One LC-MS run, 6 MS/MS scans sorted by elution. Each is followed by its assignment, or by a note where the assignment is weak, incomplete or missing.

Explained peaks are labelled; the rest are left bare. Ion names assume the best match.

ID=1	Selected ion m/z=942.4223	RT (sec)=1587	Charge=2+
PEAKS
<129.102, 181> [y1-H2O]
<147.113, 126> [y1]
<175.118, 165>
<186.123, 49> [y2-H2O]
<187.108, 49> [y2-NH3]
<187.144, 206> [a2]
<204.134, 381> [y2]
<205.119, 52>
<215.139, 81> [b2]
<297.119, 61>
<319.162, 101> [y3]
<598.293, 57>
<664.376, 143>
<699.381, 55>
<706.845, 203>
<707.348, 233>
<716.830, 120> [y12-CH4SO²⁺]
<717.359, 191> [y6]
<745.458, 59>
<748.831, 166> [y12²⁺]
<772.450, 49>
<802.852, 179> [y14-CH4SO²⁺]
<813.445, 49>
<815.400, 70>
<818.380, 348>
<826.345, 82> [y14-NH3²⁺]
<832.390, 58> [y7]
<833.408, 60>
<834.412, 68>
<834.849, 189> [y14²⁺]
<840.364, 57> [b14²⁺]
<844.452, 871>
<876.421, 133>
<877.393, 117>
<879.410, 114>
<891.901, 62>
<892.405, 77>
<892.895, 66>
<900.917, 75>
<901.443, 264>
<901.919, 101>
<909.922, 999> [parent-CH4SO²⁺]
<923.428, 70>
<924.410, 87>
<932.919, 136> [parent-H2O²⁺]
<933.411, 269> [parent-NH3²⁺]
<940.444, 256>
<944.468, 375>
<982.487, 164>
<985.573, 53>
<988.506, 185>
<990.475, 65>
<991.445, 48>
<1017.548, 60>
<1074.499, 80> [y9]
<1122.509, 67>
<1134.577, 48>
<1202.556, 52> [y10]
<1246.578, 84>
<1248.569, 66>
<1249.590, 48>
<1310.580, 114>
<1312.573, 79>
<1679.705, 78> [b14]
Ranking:
  TIGDM(ox)FQNQDRNQDGK as its M+1 isotope [99%]
Mods: oxidation on M5
Intensity explained: 41%
Order not fixed by the main ion series: T1-I2, G3-D4, M5-F6, N8-Q9, R11-Q13

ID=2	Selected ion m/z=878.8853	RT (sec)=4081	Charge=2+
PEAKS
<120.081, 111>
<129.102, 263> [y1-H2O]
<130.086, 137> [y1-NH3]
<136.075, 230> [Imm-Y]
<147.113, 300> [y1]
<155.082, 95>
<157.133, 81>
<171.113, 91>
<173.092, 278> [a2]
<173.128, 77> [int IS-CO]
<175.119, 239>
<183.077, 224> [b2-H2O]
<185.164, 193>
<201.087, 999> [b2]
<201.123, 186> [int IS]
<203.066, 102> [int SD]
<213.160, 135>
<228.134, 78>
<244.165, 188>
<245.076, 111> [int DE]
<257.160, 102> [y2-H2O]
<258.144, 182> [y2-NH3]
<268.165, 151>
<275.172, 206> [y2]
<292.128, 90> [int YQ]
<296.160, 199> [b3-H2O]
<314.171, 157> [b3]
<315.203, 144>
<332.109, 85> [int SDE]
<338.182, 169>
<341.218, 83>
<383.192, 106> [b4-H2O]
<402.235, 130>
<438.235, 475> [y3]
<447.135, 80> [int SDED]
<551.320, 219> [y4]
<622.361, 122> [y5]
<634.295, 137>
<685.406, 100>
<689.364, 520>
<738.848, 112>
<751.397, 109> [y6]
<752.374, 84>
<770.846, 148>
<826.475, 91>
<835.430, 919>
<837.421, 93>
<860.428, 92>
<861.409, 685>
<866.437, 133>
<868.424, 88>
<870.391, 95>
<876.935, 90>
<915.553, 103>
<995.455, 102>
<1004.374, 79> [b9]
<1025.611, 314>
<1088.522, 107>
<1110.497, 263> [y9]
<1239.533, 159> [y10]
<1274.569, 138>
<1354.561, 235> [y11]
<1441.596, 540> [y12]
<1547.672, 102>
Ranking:
  EAISDEDEDEALYQK as its M+2 isotope [99%]
Mods: none
Intensity explained: 51%
Order not fixed by the main ion series: E1-A2, D7-D9

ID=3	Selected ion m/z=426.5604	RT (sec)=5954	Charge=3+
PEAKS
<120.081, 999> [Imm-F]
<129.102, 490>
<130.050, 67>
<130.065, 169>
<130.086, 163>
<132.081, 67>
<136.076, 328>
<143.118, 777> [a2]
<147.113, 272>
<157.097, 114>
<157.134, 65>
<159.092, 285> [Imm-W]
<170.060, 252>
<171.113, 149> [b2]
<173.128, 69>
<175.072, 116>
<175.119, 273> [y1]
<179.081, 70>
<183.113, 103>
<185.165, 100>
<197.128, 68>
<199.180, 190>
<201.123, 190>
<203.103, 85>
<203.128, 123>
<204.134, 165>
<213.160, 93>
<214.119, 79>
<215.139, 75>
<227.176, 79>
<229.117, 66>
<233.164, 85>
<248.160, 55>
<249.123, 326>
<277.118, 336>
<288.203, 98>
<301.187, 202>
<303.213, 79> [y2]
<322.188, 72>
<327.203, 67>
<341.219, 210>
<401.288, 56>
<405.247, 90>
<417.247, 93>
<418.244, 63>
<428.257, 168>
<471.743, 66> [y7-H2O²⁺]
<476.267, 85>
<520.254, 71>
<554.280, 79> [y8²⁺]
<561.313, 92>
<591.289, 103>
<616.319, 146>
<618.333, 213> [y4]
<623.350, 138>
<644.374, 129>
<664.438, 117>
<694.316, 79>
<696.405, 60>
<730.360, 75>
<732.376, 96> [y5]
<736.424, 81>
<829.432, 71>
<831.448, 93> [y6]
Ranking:
  GLFEVNPW(diox)KR [75%]

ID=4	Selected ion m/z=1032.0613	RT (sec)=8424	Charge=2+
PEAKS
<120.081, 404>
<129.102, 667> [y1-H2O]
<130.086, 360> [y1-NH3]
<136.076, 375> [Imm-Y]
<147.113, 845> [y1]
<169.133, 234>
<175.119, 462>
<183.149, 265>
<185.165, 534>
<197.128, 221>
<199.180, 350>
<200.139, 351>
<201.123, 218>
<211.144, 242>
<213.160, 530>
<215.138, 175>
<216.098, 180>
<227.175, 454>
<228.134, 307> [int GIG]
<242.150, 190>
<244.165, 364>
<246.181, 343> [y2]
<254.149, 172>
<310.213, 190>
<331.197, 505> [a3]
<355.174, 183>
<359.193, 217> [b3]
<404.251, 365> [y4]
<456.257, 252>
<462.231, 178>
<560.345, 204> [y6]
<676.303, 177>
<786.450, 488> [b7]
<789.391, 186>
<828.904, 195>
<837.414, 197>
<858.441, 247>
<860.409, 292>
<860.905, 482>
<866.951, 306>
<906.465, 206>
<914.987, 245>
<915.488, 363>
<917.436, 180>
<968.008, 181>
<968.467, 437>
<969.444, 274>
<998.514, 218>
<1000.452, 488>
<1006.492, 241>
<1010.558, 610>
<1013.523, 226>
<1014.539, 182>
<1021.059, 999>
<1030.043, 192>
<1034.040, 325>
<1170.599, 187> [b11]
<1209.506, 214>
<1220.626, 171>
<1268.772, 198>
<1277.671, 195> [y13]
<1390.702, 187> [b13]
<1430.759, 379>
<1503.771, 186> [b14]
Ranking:
  (carb)-TTLTGLRPGTEYGIGVSAVK [30%]

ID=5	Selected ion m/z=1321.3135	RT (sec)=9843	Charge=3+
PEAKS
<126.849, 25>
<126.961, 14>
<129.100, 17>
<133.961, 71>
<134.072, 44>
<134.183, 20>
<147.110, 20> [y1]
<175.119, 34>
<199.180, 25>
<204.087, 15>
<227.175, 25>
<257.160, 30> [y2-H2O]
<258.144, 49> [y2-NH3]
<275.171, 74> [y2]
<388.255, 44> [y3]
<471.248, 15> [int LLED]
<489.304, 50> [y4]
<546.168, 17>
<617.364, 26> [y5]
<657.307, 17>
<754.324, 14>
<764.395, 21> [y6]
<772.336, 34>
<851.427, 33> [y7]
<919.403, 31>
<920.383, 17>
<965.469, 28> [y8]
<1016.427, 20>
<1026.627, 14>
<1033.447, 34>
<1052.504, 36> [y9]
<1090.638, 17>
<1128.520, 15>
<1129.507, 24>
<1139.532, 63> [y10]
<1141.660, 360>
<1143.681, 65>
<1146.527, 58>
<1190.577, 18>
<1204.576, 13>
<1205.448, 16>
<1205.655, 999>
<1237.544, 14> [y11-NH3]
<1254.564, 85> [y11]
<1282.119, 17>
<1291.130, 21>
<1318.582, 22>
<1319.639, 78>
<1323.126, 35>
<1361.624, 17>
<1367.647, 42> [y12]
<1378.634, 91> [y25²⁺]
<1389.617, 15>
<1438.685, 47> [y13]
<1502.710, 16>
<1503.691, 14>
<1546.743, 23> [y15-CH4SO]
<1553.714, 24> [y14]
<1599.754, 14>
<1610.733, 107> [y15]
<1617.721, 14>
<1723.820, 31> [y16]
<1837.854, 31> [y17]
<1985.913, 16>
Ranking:
  LEAEIATYRRLLEDGEDFNLGDALDSSNSM(ox)QTIQK as its M+3 isotope [90%]
  LEAEIATYRRLLEDGEDFN(deam)LGDALDSSNSM(ox)QTIQK as its M+2 isotope [5%]
A deamidated peptide is hard to tell from a heavier isotope of the unmodified one.
Mods: oxidation on M30
Intensity explained: 30%
Order not fixed by the main ion series: L1-R10, L11-F18

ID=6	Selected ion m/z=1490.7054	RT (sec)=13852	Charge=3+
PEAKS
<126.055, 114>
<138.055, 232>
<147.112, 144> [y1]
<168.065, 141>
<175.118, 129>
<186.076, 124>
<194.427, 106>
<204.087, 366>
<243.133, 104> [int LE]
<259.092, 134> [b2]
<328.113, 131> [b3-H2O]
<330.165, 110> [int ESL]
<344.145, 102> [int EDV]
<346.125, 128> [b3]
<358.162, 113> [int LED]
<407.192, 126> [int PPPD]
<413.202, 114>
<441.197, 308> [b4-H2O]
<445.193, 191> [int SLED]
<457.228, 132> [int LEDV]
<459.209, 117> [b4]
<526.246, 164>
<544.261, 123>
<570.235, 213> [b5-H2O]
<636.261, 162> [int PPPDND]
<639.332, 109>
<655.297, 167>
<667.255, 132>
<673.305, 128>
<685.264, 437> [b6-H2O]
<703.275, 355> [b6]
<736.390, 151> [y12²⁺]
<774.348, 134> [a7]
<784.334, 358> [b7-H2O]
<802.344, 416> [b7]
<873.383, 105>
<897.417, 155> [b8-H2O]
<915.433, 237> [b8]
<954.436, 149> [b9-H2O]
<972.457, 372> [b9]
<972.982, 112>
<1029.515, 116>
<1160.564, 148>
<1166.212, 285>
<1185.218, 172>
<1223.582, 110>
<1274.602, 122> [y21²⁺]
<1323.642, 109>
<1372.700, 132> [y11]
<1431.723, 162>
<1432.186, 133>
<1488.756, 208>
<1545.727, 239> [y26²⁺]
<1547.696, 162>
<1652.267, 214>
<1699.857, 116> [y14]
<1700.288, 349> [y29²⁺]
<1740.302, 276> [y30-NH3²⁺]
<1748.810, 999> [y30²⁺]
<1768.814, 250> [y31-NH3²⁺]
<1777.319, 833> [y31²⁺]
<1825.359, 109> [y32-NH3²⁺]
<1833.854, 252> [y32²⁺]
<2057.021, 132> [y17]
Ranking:
  EESLEDVLGPPPDNDDVVNDFDIEDEVVEVENREENLLK as its M+2 isotope [90%]
Mods: none
Intensity explained: 68%
Order not fixed by the main ion series: E5-D6, P11-D13, N14-V18, N19-D22, I23-D25, E26-V27, E29-L38

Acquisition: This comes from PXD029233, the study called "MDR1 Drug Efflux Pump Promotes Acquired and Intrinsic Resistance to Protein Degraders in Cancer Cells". Sample from Homo sapiens. Experimental condition: strain: SUM159; material: cancer cells; resistance: MZ1-resistant; extract: total proteome. Digested with trypsin. Ion dissociation was performed by HCD.